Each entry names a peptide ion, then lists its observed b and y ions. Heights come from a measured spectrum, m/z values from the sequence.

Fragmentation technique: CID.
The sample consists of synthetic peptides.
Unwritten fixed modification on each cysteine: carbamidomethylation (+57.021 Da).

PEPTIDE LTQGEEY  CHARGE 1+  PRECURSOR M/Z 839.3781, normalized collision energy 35
(311.124;20) "y2"
(343.198;60) "b3"
(400.219;80) "b4"
(440.166;30) "y3"
(497.188;20) "y4"
(529.262;420) "b5"
(625.246;669) "y5"
(658.304;999) "b6"
(726.294;80) "y6"

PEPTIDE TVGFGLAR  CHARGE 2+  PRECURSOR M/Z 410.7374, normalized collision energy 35
(175.119;10) "y1"
(201.123;310) "b2"
(246.156;10) "y2"
(258.145;30) "b3"
(359.240;10) "y3"
(360.214;20) "y7^2"
(416.262;80) "y4"
(563.330;30) "y5"
(620.352;999) "y6"

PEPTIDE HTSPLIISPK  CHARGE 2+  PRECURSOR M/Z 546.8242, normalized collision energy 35
(239.114;320) "b2"
(244.166;200) "y2"
(326.146;40) "b3"
(331.198;160) "y3"
(384.255;20) "y7^2"
(423.199;40) "b4"
(425.245;30) "b8^2"
(427.771;10) "y8^2"
(444.282;70) "y4"
(536.283;10) "b5"
(557.366;20) "y5"
(649.367;60) "b6"
(762.451;90) "b7"
(767.503;350) "y7"
(849.483;150) "b8"
(854.535;999) "y8"
(946.536;40) "b9"
(955.582;480) "y9"

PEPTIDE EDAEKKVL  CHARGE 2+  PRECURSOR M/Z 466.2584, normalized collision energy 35
(132.102;16) "y1"
(231.170;262) "y2"
(245.077;115) "b2"
(308.705;16) "y5^2"
(316.114;49) "b3"
(344.224;999) "y6^2"
(359.265;164) "y3"
(400.711;753) "b7^2"
(401.737;606) "y7^2"
(445.157;147) "b4"
(487.360;982) "y4"
(573.251;33) "b5"
(616.403;164) "y5"
(687.440;295) "y6"
(701.346;295) "b6"
(800.415;229) "b7"
(802.467;16) "y7"

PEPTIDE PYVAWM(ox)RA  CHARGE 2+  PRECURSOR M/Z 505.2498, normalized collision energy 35
(246.156;40) "y2"
(261.123;539) "b2"
(360.192;300) "b3"
(375.192;10) "y6^2"
(393.191;110) "y3"
(431.229;190) "b4"
(456.723;50) "y7^2"
(460.726;150) "b7^2"
(579.271;400) "y4"
(617.308;50) "b5"
(650.308;819) "y5"
(749.376;999) "y6"
(764.344;20) "b6"
(912.440;130) "y7"

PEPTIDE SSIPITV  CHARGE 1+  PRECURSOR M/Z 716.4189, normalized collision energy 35
(219.134;30) "y2"
(385.208;20) "b4"
(429.271;999) "y4"
(498.292;100) "b5"
(542.355;60) "y5"
(599.340;260) "b6"